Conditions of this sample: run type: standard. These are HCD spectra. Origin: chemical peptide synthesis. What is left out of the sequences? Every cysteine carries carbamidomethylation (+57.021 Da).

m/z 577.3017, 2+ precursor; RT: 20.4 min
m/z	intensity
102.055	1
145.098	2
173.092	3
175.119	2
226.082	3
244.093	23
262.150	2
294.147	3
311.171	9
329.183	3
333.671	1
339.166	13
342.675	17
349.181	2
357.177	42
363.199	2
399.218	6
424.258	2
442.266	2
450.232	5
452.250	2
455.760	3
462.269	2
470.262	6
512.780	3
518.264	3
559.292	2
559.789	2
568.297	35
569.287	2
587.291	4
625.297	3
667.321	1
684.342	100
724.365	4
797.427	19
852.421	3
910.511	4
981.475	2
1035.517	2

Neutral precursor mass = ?
Subtract 1.00728 from the m/z and multiply the result by 2: 1152.589 Da.

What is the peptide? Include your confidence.
ENILPHSTSR
Assignment confidence: near certain, 99%
Other possibilities: none found

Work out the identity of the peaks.
mz,ion
102.06,a1
175.12,y1
226.08,b2-H2O
244.09,b2
262.15,y2
294.15,y5^2
329.18,a3
333.67,y6-H2O^2
339.17,b3-H2O
342.68,y6^2
357.18,b3
363.20,y3
399.22,y7^2
442.27,a4
450.23,y4
452.25,b4-H2O
455.76,y8^2
470.26,b4
512.78,y9^2
568.30,prec-H2O^2
587.29,y5
667.32,y6-NH3
684.34,y6
797.43,y7
910.51,y8